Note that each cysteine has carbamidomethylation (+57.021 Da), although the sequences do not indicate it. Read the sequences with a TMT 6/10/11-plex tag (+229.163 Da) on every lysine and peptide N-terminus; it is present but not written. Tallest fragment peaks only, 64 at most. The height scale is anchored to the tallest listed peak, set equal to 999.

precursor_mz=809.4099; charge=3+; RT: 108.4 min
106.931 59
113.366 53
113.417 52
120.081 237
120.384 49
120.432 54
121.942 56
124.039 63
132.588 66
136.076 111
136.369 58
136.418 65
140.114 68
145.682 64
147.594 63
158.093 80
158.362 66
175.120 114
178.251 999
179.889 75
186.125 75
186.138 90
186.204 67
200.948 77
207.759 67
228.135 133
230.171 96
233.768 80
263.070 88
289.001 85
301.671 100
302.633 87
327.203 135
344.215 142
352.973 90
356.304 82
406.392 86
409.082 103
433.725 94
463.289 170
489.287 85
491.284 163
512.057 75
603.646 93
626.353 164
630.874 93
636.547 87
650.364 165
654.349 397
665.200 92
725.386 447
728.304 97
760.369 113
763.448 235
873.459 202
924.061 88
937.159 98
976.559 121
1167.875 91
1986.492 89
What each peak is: y1 +R 175.120; y5 650.364; y6 +I 763.448; y8 +NV 976.559; b1 +N 344.215; b2 +F 491.284; b3 +Y 654.349; b4 +A 725.386; y1-NH3 158.093; a2 463.289; a3 626.353; NVI internal 327.203; immonium F 120.081; immonium Y 136.076; whole tag 230.171
Peptide matches:
1. NFYAFTNM(+15.99)DTNVINVVYR (90%)
Modified residues: oxidation on M8 | Calculated mass: 2425.1939 Da | Bond coverage: 8 of 17 | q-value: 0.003 | From protein: Ribosome hibernation promoting factor (hpf, B8FYZ1) | Residues: 145-162 | Species: Desulfitobacterium hafniense | Observed mass: 2425.208 Da | Cleavage: one end was not made by the enzyme | Stretches of unproven order: F5-T10, N11-V12, N14-Y17

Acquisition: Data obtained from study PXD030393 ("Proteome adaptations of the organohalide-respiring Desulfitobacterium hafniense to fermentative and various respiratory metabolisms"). The sample originates from Desulfitobacterium hafniense DCB-2. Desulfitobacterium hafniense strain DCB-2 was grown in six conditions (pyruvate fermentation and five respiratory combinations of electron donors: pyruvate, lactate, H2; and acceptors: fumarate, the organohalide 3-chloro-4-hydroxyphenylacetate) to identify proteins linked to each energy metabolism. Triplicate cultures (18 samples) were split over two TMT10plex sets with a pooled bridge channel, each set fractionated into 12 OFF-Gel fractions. Sample details: strain: DCB-2; material: cells; extract: OFF-Gel peptide fraction; fraction: 05. Protease used: trypsin. Which instrument and fragmentation? Orbitrap Fusion Lumos and HCD.